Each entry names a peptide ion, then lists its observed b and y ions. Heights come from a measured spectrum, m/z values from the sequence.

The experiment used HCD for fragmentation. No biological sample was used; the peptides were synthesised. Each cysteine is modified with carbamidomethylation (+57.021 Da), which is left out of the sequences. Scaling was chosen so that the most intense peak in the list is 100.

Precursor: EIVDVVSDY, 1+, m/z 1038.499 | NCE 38
182.081 14% y1
243.134 100% b2
297.108 10% y2
342.202 23% b3
384.140 3% y3
457.229 78% b4
483.209 1% y4
556.298 8% b5

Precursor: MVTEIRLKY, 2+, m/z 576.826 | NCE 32
182.081 7% y1
231.116 18% b2
310.176 3% y2
332.164 4% b3
423.260 1% y3
461.771 11% y7++
511.306 3% y8++
579.361 5% y4
692.445 19% y5
730.392 3% b6
821.488 15% y6
843.476 2% b7
922.536 100% y7
971.571 4% b8
1021.604 16% y8

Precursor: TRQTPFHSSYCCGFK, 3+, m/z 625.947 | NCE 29
147.113 18% y1
244.135 3% b4++
258.156 2% b2
292.661 7% b5++
294.181 6% y2
351.203 7% y3
366.195 1% b6++
386.215 1% b3
434.725 42% b7++
478.241 33% b8++
487.262 20% b4
511.233 9% y4
521.757 10% b9++
573.229 28% y9++
603.289 4% b10++
671.264 12% y5
683.304 9% b11++
695.289 6% y11++
731.383 100% b6
791.830 15% b13++
834.327 16% y6
865.364 5% b14++
868.442 8% b7
921.359 36% y7
1008.391 77% y8
1145.450 8% y9

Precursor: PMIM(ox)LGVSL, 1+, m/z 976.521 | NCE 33
219.134 7% y2
229.101 55% b2
342.185 55% b3
488.308 4% y5
489.220 100% b4
602.304 26% b5
635.343 3% y6
659.326 27% b6
758.394 12% b7
845.426 3% b8

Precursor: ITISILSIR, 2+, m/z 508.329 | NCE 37
175.119 21% y1
215.139 35% b2
288.203 4% y2
328.223 1% b3
375.235 14% y3
415.255 5% b4
488.319 50% y4
601.403 36% y5
688.435 100% y6
801.519 75% y7
902.567 45% y8

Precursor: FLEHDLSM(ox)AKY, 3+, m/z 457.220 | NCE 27
182.081 72% y1
261.160 19% b2
308.144 7% y5++
310.176 19% y2
321.648 21% b5++
381.213 15% y3
490.729 50% y8++
495.223 15% b8++
528.249 18% y4
555.250 72% y9++
611.792 100% y10++
615.281 31% y5
642.288 23% b5
728.365 16% y6
755.372 8% b6
842.404 11% b7
843.392 25% y7
980.451 9% y8

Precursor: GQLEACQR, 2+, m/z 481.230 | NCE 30
175.119 23% y1
186.087 80% b2
299.171 7% b3
303.178 4% y2
463.208 16% y3
534.245 60% y4
663.288 79% y5
776.372 100% y6

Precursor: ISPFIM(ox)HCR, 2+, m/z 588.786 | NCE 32
175.119 5% y1
201.123 11% b2
298.176 1% b3
310.126 1% y4++
335.150 6% y2
366.668 3% y5++
440.202 9% y6++
445.245 2% b4
472.209 9% y3
488.728 100% y7++
532.244 25% y8++
619.244 14% y4
732.328 16% y5
879.396 9% y6
976.449 16% y7
1063.481 2% y8

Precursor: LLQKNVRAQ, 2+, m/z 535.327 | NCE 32
147.076 10% y1
218.114 3% y2
227.175 22% b2
355.234 10% b3
358.214 10% y6++
374.215 16% y3
422.243 23% y7++
426.774 5% b7++
462.293 2% b8++
473.283 16% y4
478.785 47% y8++
587.326 86% y5
597.372 2% b5
715.421 98% y6
843.480 100% y7
956.564 9% y8

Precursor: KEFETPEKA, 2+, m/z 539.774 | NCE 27
218.150 37% y2
258.145 11% b2
347.193 3% y3
405.213 9% b3
444.245 38% y4
495.251 10% b8++
534.256 16% b4
545.293 24% y5
635.304 37% b5
674.336 10% y6
732.356 5% b6
821.404 64% y7
861.399 100% b7
950.447 73% y8
989.494 4% b8

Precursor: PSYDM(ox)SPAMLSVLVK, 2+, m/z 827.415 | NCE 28
147.113 56% y1
185.092 43% b2
246.181 25% y2
359.265 31% y3
463.182 60% b4
545.366 28% y5
697.250 16% b6
735.373 38% y13++
957.580 100% y9
996.380 17% b9
1044.612 42% y10
1191.648 41% y11
1306.675 37% y12
1408.649 15% b13
1469.738 19% y13

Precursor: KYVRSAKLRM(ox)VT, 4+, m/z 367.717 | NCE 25
120.066 24% y1
219.134 1% y2
316.199 1% b8+++
353.206 5% b6++
392.901 10% y10+++
417.245 10% b10+++
417.253 10% b7++
417.747 2% y7++
447.255 100% y11+++
450.268 11% b11+++
522.270 3% y4
539.313 2% y9++
588.848 3% y10++
625.364 2% b10++
635.354 3% y5
705.404 3% b6

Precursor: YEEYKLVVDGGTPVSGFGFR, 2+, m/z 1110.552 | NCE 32
175.119 14% y1
293.113 46% b2
379.209 8% y3
422.156 86% b3
583.299 11% y5
585.219 27% b4
670.331 17% y6
713.314 22% b5
818.446 9% y16++
826.398 63% b6
866.452 43% y8
925.467 43% b7
967.500 9% y9
1024.521 27% y10
1024.535 27% b8
1081.542 92% y11
1139.562 12% b9
1196.569 75% y12
1196.583 75% b10
1295.638 100% y13
1394.706 77% y14
1507.790 57% y15
1635.885 8% y16